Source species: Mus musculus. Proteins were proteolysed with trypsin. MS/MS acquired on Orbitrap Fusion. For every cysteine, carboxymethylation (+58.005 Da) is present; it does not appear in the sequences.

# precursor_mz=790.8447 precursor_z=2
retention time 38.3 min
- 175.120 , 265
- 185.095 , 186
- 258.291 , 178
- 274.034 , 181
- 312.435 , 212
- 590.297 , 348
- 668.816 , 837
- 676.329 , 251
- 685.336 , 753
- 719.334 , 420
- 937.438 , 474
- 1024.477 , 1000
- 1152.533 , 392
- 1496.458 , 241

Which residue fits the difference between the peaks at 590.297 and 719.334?
Subtraction gives 129.037, which matches the residue mass of glutamate (E) (129.043).

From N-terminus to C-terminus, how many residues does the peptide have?
It contains 15 residues.

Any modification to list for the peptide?
Modifications to report: none.

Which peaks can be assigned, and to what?
175.12 = y(1), 590.30 = y(5), 719.33 = y(6), 937.44 = y(8), 1024.48 = y(9), 1152.53 = y(11), 668.82 = y(13) 2+, 185.10 = int(PS)

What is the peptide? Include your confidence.
EDPSGASFAENTAER, 0.99

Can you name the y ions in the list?
y1, y5, y6, y8, y9, y11 and y13.

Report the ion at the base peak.
Identity of m/z 1024.477: y(9) - the last 9 residues (SFAENTAER), charge 1+.